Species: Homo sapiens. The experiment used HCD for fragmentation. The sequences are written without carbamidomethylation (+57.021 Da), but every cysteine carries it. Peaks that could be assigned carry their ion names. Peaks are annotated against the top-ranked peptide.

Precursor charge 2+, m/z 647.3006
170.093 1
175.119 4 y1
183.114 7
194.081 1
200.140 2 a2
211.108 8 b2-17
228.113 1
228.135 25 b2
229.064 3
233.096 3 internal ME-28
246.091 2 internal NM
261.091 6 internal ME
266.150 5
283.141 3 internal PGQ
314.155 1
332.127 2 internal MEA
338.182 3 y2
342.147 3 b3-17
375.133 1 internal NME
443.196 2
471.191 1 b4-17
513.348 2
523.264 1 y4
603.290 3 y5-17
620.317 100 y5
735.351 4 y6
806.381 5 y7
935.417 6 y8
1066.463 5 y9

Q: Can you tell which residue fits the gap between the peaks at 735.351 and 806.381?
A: Between the peaks lies a gap of 71.030, matching alanine (A), for which the residue mass is 71.037.

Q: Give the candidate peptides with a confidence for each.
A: LNMEADPGQYR
Probability correct: 0.99

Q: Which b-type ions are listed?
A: b2.

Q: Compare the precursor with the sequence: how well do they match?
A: From the calculated m/z, 647.2982, an error of +3.6 ppm follows.